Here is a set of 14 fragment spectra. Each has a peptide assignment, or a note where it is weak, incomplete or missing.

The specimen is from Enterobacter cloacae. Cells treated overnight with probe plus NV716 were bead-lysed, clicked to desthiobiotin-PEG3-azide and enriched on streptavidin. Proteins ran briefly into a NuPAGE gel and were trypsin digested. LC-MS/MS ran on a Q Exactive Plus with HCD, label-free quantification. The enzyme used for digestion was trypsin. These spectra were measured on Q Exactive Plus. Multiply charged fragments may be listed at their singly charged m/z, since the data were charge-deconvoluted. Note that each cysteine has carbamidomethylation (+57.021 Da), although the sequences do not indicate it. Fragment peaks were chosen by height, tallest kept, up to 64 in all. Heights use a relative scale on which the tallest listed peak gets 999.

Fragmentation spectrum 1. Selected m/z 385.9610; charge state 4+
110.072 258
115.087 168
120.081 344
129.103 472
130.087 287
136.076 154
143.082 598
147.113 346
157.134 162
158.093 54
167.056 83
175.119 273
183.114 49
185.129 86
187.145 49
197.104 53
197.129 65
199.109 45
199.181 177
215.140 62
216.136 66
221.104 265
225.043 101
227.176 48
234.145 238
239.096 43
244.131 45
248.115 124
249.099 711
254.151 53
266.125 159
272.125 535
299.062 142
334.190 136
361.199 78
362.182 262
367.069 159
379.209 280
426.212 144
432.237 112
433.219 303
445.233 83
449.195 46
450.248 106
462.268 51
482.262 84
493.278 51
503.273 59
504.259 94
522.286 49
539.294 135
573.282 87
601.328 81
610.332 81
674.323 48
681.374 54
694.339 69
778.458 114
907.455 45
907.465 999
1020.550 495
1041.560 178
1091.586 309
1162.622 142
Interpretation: QHIAALGRPDFTSK 0.99
Modifications: none | Matched intensity: 70% | Bonds covered: 9 of 13 | Order not shown by the fragments: Q1-H2, G7-R8, P9-D10, F11-T12
Ion assignments: 110.072 imm(H); 115.087 internal AA-CO; 120.081 imm(F); 129.103 y1-H2O; 130.087 y1-NH3; 143.082 internal AA; 147.113 y1; 157.134 internal IA-CO; 185.129 internal IA; 216.136 y2-H2O; 234.145 y2; 248.115 b2-H2O; 249.099 b2-NH3; 266.125 b2; 361.199 b3-H2O; 362.182 b3-NH3; 379.209 b3; 426.212 internal GRPD; 432.237 b4-H2O; 433.219 b4-NH3; 445.233 y8-H2O^2; 450.248 b4; 482.262 y4; 503.273 b5-H2O; 504.259 b5-NH3; 694.339 y6; 907.465 y8; 1020.550 y9; 1041.560 b10-H2O; 1091.586 y10; 1162.622 y11

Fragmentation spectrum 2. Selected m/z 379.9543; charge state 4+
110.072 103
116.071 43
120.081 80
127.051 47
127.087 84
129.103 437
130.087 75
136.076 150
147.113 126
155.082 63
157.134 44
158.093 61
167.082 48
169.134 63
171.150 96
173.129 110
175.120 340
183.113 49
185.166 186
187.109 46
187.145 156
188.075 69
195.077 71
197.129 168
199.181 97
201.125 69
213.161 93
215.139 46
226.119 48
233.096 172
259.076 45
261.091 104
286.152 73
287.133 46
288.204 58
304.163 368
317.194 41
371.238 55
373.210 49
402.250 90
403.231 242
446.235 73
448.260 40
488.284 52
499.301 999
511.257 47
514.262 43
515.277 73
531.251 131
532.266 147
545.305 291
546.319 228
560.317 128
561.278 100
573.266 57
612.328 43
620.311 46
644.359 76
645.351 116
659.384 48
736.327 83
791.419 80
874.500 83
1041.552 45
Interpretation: KISADKVDQEVER 0.90
Modifications: none | Matched intensity: 16% | Bonds covered: 3 of 12 | Order not shown by the fragments: K1-E10
Ion assignments: 158.093 y1-NH3; 175.120 y1; 286.152 y2-H2O; 287.133 y2-NH3; 304.163 y2; 403.231 y3; 514.262 y4-H2O

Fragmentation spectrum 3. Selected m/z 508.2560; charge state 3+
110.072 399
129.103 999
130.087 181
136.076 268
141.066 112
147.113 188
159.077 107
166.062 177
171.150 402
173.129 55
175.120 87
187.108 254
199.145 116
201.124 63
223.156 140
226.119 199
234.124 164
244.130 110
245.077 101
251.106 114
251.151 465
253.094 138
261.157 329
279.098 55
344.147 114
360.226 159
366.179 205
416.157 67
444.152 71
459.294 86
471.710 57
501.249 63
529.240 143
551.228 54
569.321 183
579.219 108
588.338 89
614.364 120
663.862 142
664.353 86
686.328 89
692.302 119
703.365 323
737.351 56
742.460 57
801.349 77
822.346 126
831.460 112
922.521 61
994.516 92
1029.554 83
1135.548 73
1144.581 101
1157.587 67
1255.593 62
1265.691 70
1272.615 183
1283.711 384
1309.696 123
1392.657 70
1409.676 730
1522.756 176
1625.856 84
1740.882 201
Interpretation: LHDYYKDEVVNK 0.99
Modifications: none | Matched intensity: 66% | Bonds covered: 11 of 11 | Order not shown by the fragments: none
Ion assignments: 110.072 imm(H); 129.103 y1-H2O; 130.087 y1-NH3; 136.076 imm(Y); 147.113 y1; 171.150 internal VV-CO; 199.145 internal VV; 223.156 a2; 244.130 y2-NH3; 245.077 internal DE; 251.106 internal DY-CO; 251.151 b2; 253.094 internal HD; 261.157 y2; 279.098 internal DY; 344.147 internal DEV; 360.226 y3; 366.179 b3; 416.157 internal HDY; 459.294 y4; 501.249 a4; 529.240 b4; 579.219 internal HDYY; 588.338 y5; 692.302 b5; 703.365 y6; 831.460 y7; 994.516 y8; 1157.587 y9; 1255.593 y10-NH3; 1272.615 y10; 1392.657 y11-NH3; 1409.676 y11; 1522.756 precursor

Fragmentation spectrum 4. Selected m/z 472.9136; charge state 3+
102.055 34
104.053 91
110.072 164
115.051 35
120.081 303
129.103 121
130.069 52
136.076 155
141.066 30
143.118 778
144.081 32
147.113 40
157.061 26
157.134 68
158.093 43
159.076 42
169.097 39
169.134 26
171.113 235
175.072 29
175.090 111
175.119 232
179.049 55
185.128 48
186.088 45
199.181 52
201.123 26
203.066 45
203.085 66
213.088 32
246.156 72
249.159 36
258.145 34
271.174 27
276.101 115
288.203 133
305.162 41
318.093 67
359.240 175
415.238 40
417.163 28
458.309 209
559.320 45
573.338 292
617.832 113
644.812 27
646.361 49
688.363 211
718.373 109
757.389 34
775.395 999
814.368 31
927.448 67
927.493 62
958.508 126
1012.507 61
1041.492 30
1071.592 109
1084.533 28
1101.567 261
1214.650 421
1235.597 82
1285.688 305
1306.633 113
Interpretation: MALGGVRDEAEIR 0.90
Modifications: none | Matched intensity: 23% | Bonds covered: 5 of 12 | Order not shown by the fragments: G4-E11
Ion assignments: 102.055 imm(E); 104.053 imm(M); 158.093 y1-NH3; 175.090 a2; 175.119 y1; 203.085 b2; 271.174 y2-NH3; 288.203 y2; 1084.533 y10-NH3; 1101.567 y10; 1214.650 y11; 1285.688 y12

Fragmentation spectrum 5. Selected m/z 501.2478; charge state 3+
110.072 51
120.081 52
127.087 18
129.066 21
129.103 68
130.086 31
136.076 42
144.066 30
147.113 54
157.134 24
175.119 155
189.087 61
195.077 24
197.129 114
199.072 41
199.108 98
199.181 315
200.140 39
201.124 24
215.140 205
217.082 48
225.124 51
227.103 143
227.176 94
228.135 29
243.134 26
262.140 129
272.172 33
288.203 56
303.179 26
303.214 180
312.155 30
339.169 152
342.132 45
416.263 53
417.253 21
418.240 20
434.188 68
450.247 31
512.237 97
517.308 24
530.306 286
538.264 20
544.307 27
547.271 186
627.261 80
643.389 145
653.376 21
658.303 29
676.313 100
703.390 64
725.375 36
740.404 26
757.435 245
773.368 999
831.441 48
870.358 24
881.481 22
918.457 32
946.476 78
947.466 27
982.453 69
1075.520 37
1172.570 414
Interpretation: DTIPEDQWVDKR 0.99
Modifications: none | Matched intensity: 21% | Bonds covered: 9 of 11 | Order not shown by the fragments: D1-T2, D6-Q7
Ion assignments: 175.119 y1; 189.087 a2; 199.072 b2-H2O; 217.082 b2; 303.214 y2; 312.155 b3-H2O; 342.132 internal PED; 418.240 y3; 517.308 y4; 538.264 y8^2; 703.390 y5; 946.476 y7; 1075.520 y8; 1172.570 y9

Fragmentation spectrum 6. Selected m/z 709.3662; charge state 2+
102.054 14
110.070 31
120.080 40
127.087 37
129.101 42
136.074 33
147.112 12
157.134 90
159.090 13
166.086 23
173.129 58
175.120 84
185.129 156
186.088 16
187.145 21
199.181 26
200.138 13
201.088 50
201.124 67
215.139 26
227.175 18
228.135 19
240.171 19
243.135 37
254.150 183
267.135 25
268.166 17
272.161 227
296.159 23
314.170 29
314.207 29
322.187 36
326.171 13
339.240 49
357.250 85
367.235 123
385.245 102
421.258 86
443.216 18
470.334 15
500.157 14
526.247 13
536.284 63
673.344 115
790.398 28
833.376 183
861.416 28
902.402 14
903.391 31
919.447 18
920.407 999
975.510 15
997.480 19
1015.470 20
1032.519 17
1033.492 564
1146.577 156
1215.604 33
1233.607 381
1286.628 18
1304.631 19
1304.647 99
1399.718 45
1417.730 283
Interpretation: LASLISCHDVFR 0.99
Modifications: only the fixed ones | Matched intensity: 85% | Bonds covered: 11 of 11 | Order not shown by the fragments: none
Ion assignments: 110.070 imm(H); 120.080 imm(F); 157.134 a2; 173.129 internal SL-CO; 175.120 y1; 185.129 b2; 199.181 internal LI-CO; 201.124 internal SL; 227.175 internal LI; 254.150 b3-H2O; 272.161 b3; 314.207 internal SLI; 322.187 y2; 357.250 a4; 367.235 b4-H2O; 385.245 b4; 421.258 y3; 500.157 internal SCHD; 536.284 y4; 673.344 y5; 833.376 y6; 902.402 y7-H2O; 920.407 y7; 997.480 b9; 1033.492 y8; 1146.577 y9; 1215.604 y10-H2O; 1233.607 y10; 1286.628 y11-H2O; 1304.647 y11; 1417.730 precursor

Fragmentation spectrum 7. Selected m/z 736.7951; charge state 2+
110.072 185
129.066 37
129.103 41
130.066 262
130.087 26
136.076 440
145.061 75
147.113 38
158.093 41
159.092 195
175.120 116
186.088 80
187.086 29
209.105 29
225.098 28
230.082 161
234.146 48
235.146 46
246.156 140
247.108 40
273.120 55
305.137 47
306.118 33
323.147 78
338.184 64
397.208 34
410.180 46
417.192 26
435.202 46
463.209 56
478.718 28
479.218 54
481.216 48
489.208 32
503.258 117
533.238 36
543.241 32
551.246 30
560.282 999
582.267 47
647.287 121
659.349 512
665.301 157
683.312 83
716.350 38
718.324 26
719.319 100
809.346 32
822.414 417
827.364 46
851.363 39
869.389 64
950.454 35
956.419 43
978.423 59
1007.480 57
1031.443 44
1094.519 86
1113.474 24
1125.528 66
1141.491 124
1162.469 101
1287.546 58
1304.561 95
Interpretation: YM(ox)MDNNYQYSK 0.65; else YMM(ox)DNNYQYSK 0.25
The site of the modification is ambiguous.
Ion assignments for the leading candidate: 129.103 y1-H2O; 130.087 y1-NH3; 136.076 imm(Y); 147.113 y1; 234.146 y2; 247.108 b2-CH4SO; 397.208 y3; 1031.443 y8; 1162.469 y9

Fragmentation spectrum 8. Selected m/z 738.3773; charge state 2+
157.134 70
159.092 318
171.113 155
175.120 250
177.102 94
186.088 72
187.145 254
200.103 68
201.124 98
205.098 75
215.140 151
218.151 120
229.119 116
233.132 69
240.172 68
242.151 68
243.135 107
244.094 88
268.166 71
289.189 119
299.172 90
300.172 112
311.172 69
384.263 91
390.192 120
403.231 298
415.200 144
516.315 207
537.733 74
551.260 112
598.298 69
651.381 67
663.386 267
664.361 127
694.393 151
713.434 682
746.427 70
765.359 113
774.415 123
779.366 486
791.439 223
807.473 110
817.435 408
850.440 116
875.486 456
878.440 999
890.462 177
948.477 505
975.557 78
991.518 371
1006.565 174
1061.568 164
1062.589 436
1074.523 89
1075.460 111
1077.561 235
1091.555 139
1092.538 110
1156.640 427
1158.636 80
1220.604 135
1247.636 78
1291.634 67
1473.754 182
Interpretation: VEWLMGYLTAHR 0.90
Modifications: none | Matched intensity: 18% | Bonds covered: 5 of 11 | Order not shown by the fragments: V1-E2, G6-H11
Ion assignments: 159.092 imm(W); 175.120 y1; 201.124 a2; 229.119 b2; 415.200 b3; 817.435 y7; 948.477 y8; 1061.568 y9; 1247.636 y10

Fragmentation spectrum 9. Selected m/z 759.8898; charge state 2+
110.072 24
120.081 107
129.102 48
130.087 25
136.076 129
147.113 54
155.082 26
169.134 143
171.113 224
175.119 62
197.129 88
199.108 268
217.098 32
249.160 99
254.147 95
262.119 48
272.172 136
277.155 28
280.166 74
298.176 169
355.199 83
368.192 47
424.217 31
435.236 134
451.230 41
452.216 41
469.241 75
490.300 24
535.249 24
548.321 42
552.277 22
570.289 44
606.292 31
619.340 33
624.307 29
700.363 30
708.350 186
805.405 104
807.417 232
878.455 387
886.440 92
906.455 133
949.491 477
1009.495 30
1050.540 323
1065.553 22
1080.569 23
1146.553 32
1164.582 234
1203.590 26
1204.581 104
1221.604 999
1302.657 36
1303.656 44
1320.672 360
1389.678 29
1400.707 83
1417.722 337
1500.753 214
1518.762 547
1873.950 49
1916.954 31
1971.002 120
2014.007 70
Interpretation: TPVGNTAAVCIYPR 0.99
Modifications: only the fixed ones | Matched intensity: 73% | Bonds covered: 13 of 13 | Order not shown by the fragments: none
Ion assignments: 136.076 imm(Y); 169.134 internal PV-CO; 171.113 a2; 175.119 y1; 197.129 internal PV; 199.108 b2; 249.160 internal IY-CO; 272.172 y2; 277.155 internal IY; 280.166 b3-H2O; 298.176 b3; 355.199 b4; 368.192 internal PVGN; 435.236 y3; 451.230 b5-H2O; 452.216 b5-NH3; 469.241 b5; 548.321 y4; 552.277 b6-H2O; 570.289 b6; 700.363 y13-H2O^2; 708.350 y5; 807.417 y6; 878.455 y7; 949.491 y8; 1050.540 y9; 1164.582 y10; 1203.590 y11-H2O; 1204.581 y11-NH3; 1221.604 y11; 1302.657 y12-H2O; 1303.656 y12-NH3; 1320.672 y12; 1400.707 y13-NH3; 1417.722 y13

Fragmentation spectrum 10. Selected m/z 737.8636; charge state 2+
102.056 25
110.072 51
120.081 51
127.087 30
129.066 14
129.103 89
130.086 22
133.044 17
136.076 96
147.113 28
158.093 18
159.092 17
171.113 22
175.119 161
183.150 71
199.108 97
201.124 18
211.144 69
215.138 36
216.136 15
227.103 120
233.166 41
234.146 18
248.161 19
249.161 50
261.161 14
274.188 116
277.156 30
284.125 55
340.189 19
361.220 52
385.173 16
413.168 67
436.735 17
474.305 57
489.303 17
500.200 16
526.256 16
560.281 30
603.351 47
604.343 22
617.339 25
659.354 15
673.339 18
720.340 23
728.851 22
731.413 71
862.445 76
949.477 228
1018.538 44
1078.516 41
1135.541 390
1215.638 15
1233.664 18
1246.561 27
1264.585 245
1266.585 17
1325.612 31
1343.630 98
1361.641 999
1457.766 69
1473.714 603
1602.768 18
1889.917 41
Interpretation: IPEGESMQELSVR 0.99
Modifications: none | Matched intensity: 64% | Bonds covered: 12 of 12 | Order not shown by the fragments: none
Ion assignments: 102.056 imm(E); 158.093 y1-NH3; 175.119 y1; 183.150 a2; 199.108 internal PE-CO; 201.124 internal LS; 211.144 b2; 227.103 internal PE; 274.188 y2; 284.125 internal PEG; 340.189 b3; 361.220 y3; 413.168 internal PEGE; 474.305 y4; 500.200 internal PEGES; 526.256 b5; 603.351 y5; 731.413 y6; 862.445 y7; 949.477 y8; 1078.516 y9; 1135.541 y10; 1264.585 y11; 1343.630 y12-H2O; 1361.641 y12

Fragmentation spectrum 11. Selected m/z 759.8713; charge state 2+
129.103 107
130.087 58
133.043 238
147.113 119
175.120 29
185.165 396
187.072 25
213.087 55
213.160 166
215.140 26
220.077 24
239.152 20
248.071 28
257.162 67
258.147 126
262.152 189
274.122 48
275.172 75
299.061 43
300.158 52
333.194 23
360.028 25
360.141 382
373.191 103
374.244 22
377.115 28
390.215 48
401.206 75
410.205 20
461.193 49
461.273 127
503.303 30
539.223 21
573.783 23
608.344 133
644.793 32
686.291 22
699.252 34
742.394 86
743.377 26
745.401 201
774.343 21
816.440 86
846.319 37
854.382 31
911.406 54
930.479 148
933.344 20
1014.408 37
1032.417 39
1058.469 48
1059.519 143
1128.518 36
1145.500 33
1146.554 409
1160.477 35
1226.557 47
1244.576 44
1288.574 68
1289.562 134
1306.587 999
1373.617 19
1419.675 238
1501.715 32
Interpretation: VLCSENAHFSVQK 0.99
Modifications: only the fixed ones | Matched intensity: 75% | Bonds covered: 12 of 12 | Order not shown by the fragments: none
Ion assignments: 129.103 y1-H2O; 130.087 y1-NH3; 133.043 imm(C(cam)); 147.113 y1; 185.165 a2; 213.160 b2; 220.077 internal CS-CO; 248.071 internal CS; 257.162 y2-H2O; 258.147 y2-NH3; 274.122 internal LC; 275.172 y2; 373.191 b3; 374.244 y3; 377.115 internal CSE; 461.273 y4; 573.783 y10^2; 608.344 y5; 644.793 y11-H2O^2; 686.291 b6-NH3; 745.401 y6; 774.343 b7; 816.440 y7; 911.406 b8; 930.479 y8; 1058.469 b9; 1059.519 y9; 1145.500 b10; 1146.554 y10; 1226.557 b11-H2O; 1244.576 b11; 1288.574 y11-H2O; 1289.562 y11-NH3; 1306.587 y11; 1419.675 y12

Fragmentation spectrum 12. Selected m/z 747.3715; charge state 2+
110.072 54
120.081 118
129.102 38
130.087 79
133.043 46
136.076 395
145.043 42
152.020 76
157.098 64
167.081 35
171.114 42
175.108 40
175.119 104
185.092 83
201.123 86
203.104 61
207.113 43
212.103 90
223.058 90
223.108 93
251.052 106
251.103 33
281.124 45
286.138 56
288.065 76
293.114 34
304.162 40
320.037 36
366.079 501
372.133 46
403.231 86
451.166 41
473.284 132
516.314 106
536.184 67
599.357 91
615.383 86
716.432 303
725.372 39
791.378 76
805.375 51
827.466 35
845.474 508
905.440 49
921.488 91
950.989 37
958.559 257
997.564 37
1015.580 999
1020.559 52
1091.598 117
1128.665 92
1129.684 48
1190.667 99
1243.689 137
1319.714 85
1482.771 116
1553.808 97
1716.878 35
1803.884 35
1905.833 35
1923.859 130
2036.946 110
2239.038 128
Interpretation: unknown

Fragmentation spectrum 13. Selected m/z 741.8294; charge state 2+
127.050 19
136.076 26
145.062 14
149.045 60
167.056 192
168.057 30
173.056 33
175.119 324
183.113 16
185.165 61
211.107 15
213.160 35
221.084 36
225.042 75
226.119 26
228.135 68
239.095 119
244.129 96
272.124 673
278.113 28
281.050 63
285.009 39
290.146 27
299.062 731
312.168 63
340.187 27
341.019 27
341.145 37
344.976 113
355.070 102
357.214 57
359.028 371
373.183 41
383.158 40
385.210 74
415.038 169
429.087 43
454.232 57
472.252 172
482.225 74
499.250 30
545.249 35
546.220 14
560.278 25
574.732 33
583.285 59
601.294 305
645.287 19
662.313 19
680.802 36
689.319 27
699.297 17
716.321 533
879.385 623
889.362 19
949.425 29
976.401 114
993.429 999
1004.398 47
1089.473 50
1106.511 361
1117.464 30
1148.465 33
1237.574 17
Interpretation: not identified

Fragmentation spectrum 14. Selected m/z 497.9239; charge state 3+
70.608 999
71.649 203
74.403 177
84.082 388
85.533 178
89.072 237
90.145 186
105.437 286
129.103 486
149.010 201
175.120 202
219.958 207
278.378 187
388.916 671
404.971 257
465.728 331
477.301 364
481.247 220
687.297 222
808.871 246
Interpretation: no confident match